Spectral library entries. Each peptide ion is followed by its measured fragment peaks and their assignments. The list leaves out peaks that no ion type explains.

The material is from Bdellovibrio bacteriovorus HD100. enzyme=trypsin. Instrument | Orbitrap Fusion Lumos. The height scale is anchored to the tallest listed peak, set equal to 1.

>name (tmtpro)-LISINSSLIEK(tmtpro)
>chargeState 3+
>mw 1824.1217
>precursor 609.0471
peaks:
mz[228.134]=0.073 (int IN)
mz[305.213]=0.088 (tag ion)
mz[315.166]=0.085 (int SIN)
mz[347.226]=0.035 (y3²⁺)
mz[418.297]=0.246 (b1)
mz[451.319]=0.597 (y1)
mz[531.381]=0.348 (b2)
mz[562.349]=0.179 (y2-H2O)
mz[580.361]=1.000 (y2)
mz[600.405]=0.298 (b3-H2O)
mz[618.413]=0.817 (b3)
mz[693.444]=0.574 (y3)
mz[703.503]=0.052 (a4)
mz[713.486]=0.149 (b4-H2O)
mz[731.497]=0.557 (b4)
mz[806.533]=0.089 (y4)
mz[845.540]=0.161 (b5)
mz[893.561]=0.053 (y5)
mz[932.577]=0.088 (b6)
mz[1001.590]=0.287 (b7-H2O)
mz[1019.602]=0.192 (b7)
mz[1114.670]=0.051 (b8-H2O)
mz[1132.691]=0.101 (b8)
Confidence: 99%

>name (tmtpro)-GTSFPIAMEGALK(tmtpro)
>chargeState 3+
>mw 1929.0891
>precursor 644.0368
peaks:
mz[120.080]=0.055 (imm F)
mz[183.149]=0.069 (int PI-CO)
mz[203.084]=0.047 (int AM)
mz[211.143]=0.057 (int PI)
mz[233.095]=0.024 (int ME-CO)
mz[258.108]=0.017 (int EGA)
mz[261.089]=0.044 (int ME)
mz[282.180]=0.106 (int PIA)
mz[305.214]=0.036 (tag ion)
mz[318.111]=0.061 (int MEG)
mz[389.148]=0.022 (int AMEG)
mz[451.319]=0.566 (y1)
mz[463.281]=0.025 (b2)
mz[532.303]=0.082 (b3-H2O)
mz[542.262]=0.018 (int PIAME)
mz[550.314]=0.177 (b3)
mz[564.402]=0.347 (y2)
mz[599.285]=0.012 (int PIAMEG)
mz[635.439]=0.084 (y3)
mz[669.387]=0.129 (a4)
mz[679.371]=0.115 (b4-H2O)
mz[692.460]=0.327 (y4)
mz[697.382]=1.000 (b4)
mz[794.433]=0.030 (b5)
mz[803.491]=0.028 (y5-H2O)
mz[821.502]=0.102 (y5)
mz[879.521]=0.047 (a6)
mz[907.517]=0.190 (b6)
mz[950.560]=0.012 (a7)
mz[952.541]=0.048 (y6)
mz[978.554]=0.205 (b7)
mz[1023.580]=0.040 (y7)
mz[1109.596]=0.014 (b8)
Confidence: 99%